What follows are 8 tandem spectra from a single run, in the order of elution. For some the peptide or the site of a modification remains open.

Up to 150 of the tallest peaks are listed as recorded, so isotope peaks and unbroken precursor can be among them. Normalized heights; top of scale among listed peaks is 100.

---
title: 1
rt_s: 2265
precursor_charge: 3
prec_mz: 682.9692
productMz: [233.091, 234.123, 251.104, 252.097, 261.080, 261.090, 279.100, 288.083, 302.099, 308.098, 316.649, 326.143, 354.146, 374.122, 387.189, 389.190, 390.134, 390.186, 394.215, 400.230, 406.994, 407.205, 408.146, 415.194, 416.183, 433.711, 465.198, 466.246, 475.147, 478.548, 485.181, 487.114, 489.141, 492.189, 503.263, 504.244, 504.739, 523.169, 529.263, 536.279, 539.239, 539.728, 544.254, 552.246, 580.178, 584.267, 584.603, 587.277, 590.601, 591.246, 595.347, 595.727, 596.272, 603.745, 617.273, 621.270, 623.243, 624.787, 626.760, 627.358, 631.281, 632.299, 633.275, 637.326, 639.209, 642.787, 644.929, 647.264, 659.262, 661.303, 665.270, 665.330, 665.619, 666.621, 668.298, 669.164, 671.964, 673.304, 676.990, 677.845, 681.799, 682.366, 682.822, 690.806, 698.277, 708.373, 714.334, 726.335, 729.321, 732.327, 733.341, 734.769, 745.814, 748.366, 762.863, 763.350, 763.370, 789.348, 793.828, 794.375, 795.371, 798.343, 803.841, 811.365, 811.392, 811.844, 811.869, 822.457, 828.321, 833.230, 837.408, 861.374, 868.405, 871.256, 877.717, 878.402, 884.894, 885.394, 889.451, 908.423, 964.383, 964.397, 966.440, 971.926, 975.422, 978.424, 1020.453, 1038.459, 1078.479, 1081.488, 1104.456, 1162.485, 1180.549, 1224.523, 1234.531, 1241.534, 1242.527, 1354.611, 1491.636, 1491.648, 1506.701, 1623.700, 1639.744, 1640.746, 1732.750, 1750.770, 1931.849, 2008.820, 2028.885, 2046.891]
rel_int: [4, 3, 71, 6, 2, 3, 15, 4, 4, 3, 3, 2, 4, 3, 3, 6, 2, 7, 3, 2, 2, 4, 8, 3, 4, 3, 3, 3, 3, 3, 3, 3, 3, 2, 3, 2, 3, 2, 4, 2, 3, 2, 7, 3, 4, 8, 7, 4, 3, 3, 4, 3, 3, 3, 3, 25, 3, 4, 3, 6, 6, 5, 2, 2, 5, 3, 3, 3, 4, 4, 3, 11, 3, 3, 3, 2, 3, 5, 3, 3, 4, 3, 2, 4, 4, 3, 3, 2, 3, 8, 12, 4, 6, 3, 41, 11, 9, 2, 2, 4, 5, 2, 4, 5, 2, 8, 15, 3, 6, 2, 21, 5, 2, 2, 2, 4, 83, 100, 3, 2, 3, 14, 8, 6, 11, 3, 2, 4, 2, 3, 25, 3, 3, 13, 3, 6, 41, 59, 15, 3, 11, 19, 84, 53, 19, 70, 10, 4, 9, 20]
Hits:
- DYEDGILHENETSHEMK [99%]
PTMs: none | Elemental formula: C85H127N23O34S | Precursor error: +10.8 ppm | Cleavages seen: 13 of 16 | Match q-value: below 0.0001 | Observed mass: 2045.886 Da
Assigned peaks: 251.10 a2, 261.09 b2-H2O, 279.10 b2, 302.10 int EDG, 389.19 y3-H2O, 390.13 b3-H2O, 408.15 b3, 485.18 int SHEM, 523.17 b4, 544.25 y4, 580.18 b5, 621.27 y10^2, 631.28 y5, 714.33 y6-H2O, 732.33 y6, 762.86 y13^2, 763.37 y13^2 13C, 811.37 y14-H2O^2, 811.84 b14-H2O^2, 811.87 y14-NH3^2, 861.37 y7, 884.89 y15^2, 885.39 y15^2 13C, 966.44 y16^2, 975.42 y8, 1104.46 y9, 1241.53 y10, 1354.61 y11, 1506.70 y13-H2O, 1639.74 y14, 1640.75 y14 13C, 1750.77 y15-H2O, 1931.85 y16
Another precursor seems to contribute: GEVDEEDAALYR, charge 2, m/z 683.82; its peaks: 708.37 y6, 837.41 y7, 1081.49 y9, 1180.55 y10

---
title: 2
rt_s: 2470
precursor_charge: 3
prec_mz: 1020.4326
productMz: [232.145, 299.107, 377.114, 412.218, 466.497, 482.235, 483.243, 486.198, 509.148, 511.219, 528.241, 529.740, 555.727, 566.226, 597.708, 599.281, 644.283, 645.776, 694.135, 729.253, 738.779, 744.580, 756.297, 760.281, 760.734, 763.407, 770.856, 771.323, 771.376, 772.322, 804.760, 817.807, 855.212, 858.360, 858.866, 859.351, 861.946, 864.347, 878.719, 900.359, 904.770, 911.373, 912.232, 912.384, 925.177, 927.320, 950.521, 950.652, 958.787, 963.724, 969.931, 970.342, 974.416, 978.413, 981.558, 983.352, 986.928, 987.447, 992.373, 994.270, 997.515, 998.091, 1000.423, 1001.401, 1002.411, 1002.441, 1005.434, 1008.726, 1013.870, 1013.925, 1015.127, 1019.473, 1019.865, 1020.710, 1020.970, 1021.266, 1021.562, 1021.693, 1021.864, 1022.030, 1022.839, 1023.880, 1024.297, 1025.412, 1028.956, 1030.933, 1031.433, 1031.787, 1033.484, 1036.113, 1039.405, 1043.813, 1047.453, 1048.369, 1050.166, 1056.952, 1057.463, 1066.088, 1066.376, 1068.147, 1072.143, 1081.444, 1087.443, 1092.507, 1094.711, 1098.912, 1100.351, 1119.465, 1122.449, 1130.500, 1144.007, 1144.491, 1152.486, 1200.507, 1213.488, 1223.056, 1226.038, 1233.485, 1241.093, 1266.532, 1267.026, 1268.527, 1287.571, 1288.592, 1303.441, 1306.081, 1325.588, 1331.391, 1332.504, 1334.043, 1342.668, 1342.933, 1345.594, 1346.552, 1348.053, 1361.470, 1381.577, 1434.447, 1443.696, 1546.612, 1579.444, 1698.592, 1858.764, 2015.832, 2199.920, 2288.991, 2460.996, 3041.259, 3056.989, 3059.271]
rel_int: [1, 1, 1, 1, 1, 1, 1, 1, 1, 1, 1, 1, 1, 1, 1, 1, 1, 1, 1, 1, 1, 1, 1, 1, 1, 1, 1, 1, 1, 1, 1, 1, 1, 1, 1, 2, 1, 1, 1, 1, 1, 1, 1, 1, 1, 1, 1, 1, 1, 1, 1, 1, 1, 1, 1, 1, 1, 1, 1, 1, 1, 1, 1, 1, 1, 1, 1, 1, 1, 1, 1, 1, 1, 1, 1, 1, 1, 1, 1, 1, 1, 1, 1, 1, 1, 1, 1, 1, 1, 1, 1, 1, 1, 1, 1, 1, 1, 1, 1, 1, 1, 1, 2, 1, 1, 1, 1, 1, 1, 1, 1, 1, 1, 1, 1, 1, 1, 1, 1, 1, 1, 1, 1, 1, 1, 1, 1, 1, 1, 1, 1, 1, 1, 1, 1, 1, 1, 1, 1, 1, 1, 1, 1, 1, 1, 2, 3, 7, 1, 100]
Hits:
- LGNNEAC[+71.0371]SSC[+71.0371]HC[+71.0371]SPVGSLSTQC[+71.0371]DSYGR [60%]
- something else [40%]
Observed mass: 3058.276 Da
Assigned peaks: 232.15 y2, 482.24 y4, 511.22 b5-NH3, 528.24 b5, 599.28 b6, 644.28 y11^2, 756.30 b7-NH3, 760.28 b13^2, 770.86 y14^2, 858.36 b15^2, 858.87 b15^2 13C, 963.72 y25^3, 969.93 y17^2, 978.41 b18-NH3^2, 986.93 b18^2, 1000.42 y8, 1056.95 y18^2, 1057.46 y18^2 13C, 1087.44 y9, 1266.53 y22^2, 1267.03 y22^2 13C, 1287.57 y11, 2199.92 y19, 2288.99 b21, 2461.00 y21, 3059.27 precursor

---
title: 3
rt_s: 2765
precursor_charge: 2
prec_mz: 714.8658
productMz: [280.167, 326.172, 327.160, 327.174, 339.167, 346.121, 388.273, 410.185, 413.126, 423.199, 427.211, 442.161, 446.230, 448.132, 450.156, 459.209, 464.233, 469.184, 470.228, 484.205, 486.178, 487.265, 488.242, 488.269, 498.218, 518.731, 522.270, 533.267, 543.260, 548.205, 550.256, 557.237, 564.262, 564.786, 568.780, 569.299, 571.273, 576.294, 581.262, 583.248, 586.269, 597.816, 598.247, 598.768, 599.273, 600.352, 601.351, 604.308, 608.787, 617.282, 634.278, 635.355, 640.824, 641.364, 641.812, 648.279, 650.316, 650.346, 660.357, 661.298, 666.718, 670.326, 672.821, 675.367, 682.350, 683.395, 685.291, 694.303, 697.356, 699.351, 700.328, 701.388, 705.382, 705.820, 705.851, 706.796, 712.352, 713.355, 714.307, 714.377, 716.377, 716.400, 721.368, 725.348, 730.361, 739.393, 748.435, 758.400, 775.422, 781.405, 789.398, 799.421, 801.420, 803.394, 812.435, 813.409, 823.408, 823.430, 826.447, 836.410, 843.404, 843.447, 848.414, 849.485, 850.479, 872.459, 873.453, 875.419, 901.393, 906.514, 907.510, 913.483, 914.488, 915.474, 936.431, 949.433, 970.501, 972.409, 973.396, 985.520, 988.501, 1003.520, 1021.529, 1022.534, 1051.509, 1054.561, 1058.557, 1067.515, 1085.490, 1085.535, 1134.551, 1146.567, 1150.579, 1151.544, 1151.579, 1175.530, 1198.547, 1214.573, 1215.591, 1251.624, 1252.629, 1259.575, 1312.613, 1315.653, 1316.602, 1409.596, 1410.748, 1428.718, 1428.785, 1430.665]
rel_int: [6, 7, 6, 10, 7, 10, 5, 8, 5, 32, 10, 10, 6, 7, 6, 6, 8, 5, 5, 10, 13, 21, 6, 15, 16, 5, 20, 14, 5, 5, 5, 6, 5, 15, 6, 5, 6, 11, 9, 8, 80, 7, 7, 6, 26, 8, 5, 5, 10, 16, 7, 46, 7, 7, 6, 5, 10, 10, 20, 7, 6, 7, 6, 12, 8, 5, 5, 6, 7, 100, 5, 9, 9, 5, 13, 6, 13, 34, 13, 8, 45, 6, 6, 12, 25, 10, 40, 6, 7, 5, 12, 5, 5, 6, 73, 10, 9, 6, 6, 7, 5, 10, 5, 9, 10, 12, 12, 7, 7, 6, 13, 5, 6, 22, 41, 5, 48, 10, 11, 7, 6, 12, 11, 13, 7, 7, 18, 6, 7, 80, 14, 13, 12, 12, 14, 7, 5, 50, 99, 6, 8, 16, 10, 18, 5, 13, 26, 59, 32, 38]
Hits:
- ITEDGTLLYTM[+15.9949]R [99%]
PTMs: oxidation on M11 | Elemental formula: C61H101N15O22S | Precursor error: +14.3 ppm | Cleavages seen: 8 of 11 | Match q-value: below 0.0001 | Observed mass: 1427.717 Da
Assigned peaks: 326.17 b3-H2O, 423.20 y3, 459.21 b4, 498.22 b5-H2O, 522.27 y4-CH4SO, 543.26 y9^2, 586.27 y4, 599.27 b6-H2O, 617.28 b6, 635.36 y5-CH4SO, 699.35 y5, 705.85 precursor-H2O^2, 712.35 b7-H2O, 730.36 b7, 748.44 y6-CH4SO, 812.44 y6, 843.45 b8, 849.49 y7-CH4SO, 913.48 y7, 914.49 y7 13C, 970.50 y8, 988.50 b9-H2O, 1021.53 y9-CH4SO, 1022.53 y9-CH4SO 13C, 1067.52 y9-H2O, 1085.54 y9, 1150.58 y10-CH4SO, 1151.58 y10-CH4SO 13C, 1214.57 y10, 1251.62 y11-CH4SO, 1252.63 y11-CH4SO 13C

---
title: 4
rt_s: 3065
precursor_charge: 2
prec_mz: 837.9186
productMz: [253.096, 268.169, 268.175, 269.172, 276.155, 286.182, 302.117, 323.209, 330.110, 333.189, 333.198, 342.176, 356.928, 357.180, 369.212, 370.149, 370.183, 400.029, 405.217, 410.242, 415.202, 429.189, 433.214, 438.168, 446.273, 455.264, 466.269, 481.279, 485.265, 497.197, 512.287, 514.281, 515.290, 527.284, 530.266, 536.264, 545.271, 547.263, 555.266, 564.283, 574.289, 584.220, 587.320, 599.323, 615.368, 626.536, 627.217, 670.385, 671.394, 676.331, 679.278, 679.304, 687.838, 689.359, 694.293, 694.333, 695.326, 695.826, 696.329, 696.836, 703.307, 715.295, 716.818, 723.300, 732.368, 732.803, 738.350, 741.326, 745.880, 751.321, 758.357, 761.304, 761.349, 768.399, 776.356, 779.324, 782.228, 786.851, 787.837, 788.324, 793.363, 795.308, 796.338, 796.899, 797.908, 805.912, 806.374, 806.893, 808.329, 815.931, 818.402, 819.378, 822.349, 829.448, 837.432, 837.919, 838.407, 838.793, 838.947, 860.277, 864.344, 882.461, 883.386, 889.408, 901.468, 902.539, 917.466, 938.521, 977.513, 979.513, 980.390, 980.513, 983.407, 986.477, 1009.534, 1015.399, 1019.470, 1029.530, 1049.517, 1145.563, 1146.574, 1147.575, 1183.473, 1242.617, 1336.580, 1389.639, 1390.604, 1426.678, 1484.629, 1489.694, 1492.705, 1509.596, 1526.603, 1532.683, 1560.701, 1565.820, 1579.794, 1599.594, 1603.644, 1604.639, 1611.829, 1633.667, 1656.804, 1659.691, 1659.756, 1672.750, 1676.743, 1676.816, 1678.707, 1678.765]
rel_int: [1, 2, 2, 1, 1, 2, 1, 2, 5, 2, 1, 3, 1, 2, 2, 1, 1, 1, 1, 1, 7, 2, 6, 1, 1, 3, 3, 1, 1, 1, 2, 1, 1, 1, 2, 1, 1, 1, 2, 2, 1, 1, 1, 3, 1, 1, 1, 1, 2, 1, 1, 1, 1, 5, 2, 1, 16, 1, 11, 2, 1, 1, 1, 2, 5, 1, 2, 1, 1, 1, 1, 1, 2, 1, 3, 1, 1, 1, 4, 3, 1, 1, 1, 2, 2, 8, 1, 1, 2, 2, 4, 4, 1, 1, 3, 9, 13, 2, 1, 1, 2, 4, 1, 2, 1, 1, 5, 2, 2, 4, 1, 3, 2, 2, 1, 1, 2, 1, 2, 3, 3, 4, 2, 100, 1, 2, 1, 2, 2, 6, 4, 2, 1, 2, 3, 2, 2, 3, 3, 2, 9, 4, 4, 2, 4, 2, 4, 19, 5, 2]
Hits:
- LATM[+15.9949]PPMVEGEGLASR [90%]
PTMs: oxidation on M4 | Elemental formula: C70H119N19O24S2 | Precursor error: +6.5 ppm | Cleavages seen: 8 of 15 | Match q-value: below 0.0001 | Observed mass: 1673.823 Da
Assigned peaks: 268.17 b3-H2O, 333.19 y3, 357.18 int GEGL, 369.21 b4-CH4SO, 405.22 a4, 415.20 b4-H2O, 433.21 b4, 446.27 y4, 466.27 b5-CH4SO, 530.27 b5, 564.28 y11-H2O^2, 689.36 y7, 695.33 y13^2, 695.83 y13^2 13C, 758.36 b7, 805.91 precursor-CH4SO^2, 818.40 y8, 837.92 precursor^2, 917.47 y9, 986.48 b9, 1145.56 y11, 1146.57 y11 13C, 1147.58 y11 13C2, 1242.62 y12, 1389.64 y13

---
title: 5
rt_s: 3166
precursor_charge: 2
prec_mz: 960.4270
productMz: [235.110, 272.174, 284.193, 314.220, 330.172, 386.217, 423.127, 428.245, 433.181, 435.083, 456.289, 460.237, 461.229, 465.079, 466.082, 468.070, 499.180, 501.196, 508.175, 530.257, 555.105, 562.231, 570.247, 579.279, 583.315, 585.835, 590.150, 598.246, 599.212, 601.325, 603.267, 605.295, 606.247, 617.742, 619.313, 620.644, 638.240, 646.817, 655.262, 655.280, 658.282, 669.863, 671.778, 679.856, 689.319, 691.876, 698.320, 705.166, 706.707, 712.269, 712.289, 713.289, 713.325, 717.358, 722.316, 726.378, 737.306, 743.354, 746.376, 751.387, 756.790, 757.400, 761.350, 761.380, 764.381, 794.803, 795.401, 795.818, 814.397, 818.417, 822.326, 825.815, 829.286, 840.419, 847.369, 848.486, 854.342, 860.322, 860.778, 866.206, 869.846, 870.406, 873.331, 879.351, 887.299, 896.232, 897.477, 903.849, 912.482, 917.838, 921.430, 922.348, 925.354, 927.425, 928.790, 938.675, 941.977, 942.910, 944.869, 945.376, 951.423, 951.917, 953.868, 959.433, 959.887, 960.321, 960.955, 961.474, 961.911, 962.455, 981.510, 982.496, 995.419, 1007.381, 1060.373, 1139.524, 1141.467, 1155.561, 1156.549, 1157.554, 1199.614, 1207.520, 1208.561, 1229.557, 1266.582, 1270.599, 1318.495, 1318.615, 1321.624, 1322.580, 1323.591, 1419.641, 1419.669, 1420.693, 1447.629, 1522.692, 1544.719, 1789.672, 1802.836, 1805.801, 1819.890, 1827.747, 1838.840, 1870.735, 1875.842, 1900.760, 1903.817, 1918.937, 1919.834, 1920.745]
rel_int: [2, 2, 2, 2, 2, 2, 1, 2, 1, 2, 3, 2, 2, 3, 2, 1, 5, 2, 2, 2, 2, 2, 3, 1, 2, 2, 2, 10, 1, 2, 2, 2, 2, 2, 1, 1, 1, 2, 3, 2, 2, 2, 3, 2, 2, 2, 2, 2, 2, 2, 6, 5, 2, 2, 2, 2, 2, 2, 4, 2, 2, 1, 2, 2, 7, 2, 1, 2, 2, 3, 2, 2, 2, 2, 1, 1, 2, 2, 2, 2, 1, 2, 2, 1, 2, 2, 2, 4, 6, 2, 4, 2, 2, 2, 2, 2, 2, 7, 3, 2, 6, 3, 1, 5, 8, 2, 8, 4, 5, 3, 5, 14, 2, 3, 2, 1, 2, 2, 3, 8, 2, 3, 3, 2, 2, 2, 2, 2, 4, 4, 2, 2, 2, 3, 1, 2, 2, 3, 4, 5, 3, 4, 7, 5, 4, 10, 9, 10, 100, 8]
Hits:
- NPDGDVGGPWC[+71.0371]YTTNPR [90%]
PTMs: propionamide on C11 | Elemental formula: C82H118N24O28S | Precursor error: +6.6 ppm | Cleavages seen: 9 of 16 | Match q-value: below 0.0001 | Observed mass: 1918.839 Da
Assigned peaks: 272.17 y2, 386.22 y3, 499.18 b5, 598.25 b6, 638.24 b7-NH3, 655.26 b7, 712.29 b8, 713.29 b8 13C, 751.39 y6, 951.42 precursor-H2O^2, 951.92 precursor-H2O^2 13C, 995.42 b10, 1208.56 y9, 1322.58 y11, 1323.59 y11 13C, 1805.80 y16, 1919.83 precursor
Another precursor seems to contribute: GEVITTYC[+71.0371]PANNEPIAR, charge 2, m/z 959.96; its peaks: 601.33 b6, 764.38 b7, 981.51 y9, 1155.56 y10, 1419.67 y12

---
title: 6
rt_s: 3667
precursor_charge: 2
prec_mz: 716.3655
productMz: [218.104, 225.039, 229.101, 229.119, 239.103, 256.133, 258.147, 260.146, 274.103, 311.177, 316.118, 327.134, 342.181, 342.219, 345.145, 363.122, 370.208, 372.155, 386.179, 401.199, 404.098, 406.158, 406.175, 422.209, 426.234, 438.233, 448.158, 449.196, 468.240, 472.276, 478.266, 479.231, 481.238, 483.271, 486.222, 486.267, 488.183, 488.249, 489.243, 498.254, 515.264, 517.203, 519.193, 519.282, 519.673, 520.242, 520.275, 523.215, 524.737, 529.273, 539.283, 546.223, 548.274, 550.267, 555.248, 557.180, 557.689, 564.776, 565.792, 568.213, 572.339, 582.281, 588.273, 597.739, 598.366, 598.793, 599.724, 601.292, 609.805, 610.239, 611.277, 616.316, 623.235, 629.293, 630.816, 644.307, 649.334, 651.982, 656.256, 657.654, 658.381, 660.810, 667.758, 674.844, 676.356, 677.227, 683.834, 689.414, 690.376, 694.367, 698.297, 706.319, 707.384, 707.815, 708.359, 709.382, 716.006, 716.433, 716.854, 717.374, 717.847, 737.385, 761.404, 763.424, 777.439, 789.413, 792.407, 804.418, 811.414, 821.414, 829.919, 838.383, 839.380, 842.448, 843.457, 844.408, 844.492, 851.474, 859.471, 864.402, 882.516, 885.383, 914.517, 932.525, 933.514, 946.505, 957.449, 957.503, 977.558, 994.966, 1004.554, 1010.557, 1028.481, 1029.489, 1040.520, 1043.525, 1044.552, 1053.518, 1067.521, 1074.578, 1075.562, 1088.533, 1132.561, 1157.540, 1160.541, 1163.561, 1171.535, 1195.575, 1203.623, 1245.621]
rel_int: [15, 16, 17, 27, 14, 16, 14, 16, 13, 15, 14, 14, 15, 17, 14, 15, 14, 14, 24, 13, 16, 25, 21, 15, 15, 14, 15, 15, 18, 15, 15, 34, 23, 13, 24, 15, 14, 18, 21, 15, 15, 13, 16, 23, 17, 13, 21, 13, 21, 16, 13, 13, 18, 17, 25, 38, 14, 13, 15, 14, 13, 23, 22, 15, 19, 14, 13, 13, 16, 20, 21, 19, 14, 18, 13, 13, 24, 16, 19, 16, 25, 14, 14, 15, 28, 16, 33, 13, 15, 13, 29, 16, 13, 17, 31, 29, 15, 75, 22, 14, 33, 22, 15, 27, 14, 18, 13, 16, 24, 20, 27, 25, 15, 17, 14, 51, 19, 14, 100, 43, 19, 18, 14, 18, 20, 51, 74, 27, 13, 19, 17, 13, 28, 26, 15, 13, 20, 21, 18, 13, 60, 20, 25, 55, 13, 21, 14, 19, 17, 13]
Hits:
- DIEQSPLVM[+15.9949]LDR [90%]
PTMs: oxidation on M9 | Elemental formula: C60H102N16O22S | Precursor error: +6.2 ppm | Cleavages seen: 5 of 11 | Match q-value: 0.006 | Observed mass: 1430.716 Da
Assigned peaks: 229.12 b2, 486.22 b4, 486.27 y4-CH4SO, 529.27 y9-NH3^2, 550.27 y4, 555.25 b5-H2O, 649.33 y5, 842.45 y7-NH3, 843.46 y7-NH3 13C, 859.47 y7, 946.51 y8

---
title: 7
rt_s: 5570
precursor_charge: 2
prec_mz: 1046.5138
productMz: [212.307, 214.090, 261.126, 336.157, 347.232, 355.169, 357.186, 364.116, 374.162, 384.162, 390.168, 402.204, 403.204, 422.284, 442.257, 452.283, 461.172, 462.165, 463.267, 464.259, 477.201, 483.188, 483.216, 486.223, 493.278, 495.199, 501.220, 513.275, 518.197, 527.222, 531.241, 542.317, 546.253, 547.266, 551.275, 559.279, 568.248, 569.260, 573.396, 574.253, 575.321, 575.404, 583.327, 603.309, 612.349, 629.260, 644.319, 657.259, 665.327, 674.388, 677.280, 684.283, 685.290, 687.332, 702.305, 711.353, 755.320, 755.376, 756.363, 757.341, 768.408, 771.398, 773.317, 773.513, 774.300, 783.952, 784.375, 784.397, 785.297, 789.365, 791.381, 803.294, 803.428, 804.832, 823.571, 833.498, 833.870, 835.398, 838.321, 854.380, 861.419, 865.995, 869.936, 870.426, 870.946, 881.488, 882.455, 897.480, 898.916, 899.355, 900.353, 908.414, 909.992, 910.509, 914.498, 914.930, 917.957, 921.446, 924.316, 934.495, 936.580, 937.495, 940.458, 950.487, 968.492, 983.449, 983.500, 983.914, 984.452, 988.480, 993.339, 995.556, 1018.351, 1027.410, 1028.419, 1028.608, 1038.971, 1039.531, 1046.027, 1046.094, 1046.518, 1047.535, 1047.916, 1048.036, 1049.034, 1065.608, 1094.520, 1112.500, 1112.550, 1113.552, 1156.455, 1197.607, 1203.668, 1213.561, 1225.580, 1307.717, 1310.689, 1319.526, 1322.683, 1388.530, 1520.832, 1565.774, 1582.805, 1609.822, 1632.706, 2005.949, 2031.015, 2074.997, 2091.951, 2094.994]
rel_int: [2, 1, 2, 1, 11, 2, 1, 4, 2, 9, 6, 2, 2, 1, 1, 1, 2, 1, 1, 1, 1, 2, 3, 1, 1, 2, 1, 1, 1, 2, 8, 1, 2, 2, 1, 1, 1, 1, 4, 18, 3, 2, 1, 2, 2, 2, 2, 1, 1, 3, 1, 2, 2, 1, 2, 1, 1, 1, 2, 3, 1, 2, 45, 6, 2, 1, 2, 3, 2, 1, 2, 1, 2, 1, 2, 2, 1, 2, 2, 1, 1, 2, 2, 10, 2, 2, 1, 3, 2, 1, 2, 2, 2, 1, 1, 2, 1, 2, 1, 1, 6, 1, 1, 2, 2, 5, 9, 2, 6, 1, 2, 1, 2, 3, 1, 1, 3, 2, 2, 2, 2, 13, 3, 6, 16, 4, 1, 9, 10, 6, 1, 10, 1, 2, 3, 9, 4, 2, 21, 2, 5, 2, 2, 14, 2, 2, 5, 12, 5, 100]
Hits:
- [-17.0265]-QEIEC[+71.0371]QNQEYSLLLSIK [90%]
PTMs: cyclisation to pyroglutamate on the N-terminus and propionamide on C5 | Elemental formula: C91H146N22O32S | Precursor error: -3.0 ppm | Cleavages seen: 11 of 16 | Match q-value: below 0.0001 | Observed mass: 2091.013 Da
Assigned peaks: 336.16 b3-H2O, 347.23 y3, 483.22 b4, 573.40 y5, 629.26 a5, 657.26 b5, 773.51 y7, 785.30 b6, 861.42 y14-NH3^2, 869.94 y14^2, 899.36 b7, 917.96 y15-NH3^2, 936.58 y8, 1027.41 b8, 1028.42 b8 13C, 1046.52 precursor^2, 1065.61 y9, 1156.46 b9, 1307.72 y11, 1319.53 b10, 1388.53 b11-H2O, 1609.82 y13, 1632.71 b13

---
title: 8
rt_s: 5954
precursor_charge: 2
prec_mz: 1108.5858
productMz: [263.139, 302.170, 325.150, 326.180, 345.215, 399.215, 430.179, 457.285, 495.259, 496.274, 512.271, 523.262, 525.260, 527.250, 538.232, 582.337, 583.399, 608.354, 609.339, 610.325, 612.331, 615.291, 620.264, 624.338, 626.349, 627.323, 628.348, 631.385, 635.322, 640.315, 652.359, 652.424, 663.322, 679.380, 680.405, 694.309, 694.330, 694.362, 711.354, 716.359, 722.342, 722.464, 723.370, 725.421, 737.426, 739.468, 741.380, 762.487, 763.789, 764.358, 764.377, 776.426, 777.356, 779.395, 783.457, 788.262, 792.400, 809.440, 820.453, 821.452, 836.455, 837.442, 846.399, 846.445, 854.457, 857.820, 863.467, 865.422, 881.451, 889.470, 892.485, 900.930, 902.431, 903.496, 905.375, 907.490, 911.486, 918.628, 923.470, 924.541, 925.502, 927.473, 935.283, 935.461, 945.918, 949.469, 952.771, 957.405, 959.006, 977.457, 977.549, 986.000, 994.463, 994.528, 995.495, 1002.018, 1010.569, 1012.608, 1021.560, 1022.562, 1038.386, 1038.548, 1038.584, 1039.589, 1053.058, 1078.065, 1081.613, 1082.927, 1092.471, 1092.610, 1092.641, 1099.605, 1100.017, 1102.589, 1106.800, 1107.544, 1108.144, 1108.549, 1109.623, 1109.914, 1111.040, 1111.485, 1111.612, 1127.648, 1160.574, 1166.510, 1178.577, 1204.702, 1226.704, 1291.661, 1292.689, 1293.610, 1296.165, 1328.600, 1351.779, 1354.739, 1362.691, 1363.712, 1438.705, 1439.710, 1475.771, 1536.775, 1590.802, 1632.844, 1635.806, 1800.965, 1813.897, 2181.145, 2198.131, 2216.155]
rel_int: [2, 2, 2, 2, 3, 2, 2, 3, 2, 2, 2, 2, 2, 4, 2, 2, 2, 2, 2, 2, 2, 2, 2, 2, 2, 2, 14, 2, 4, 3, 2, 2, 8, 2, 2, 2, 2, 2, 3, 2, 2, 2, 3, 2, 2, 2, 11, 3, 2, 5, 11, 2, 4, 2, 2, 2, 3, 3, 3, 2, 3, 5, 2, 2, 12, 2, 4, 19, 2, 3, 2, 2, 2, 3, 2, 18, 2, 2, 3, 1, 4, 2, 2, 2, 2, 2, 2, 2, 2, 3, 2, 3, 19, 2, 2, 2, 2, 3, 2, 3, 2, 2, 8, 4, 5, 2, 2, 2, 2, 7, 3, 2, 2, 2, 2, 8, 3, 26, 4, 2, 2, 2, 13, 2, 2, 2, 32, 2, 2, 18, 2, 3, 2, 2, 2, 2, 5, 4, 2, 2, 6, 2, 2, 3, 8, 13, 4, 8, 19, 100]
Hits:
- TLSNPLDLALALETTNSLC[+71.0371]R [99%]
PTMs: propionamide on C19 | Elemental formula: C94H162N26O33S | Precursor error: +2.4 ppm | Cleavages seen: 11 of 19 | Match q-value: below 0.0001 | Observed mass: 2215.157 Da
Assigned peaks: 302.17 b3, 495.26 b5-H2O, 626.35 b6, 663.32 y5, 723.37 b7-H2O, 741.38 b7, 764.38 y6, 836.46 b8-H2O, 837.44 b8-NH3, 854.46 b8, 865.42 y7, 907.49 b9-H2O, 925.50 b9, 949.47 y17-NH3^2, 994.46 y8, 1021.56 b10-NH3, 1038.58 b10, 1039.59 b10 13C, 1092.61 b11-NH3, 1160.57 y10-H2O, 1178.58 y10, 1204.70 b12-H2O, 1291.66 y11, 1362.69 y12, 1475.77 y13, 1590.80 y14, 1800.97 y16, 2216.16 precursor

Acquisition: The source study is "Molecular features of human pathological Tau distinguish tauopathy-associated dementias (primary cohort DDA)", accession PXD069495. The sample was sourced from Homo sapiens. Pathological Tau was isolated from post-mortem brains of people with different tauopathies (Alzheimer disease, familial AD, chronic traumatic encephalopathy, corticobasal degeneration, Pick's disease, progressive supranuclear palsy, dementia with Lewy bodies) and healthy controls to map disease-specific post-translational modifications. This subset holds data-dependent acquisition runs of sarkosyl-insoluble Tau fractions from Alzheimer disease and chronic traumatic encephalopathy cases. Sample conditions: material: cerebral cortex; clinical group: Alzheimer disease; extract: sarkosyl-insoluble fraction. Proteins were digested with trypsin. The spectra were recorded on timsTOF Pro.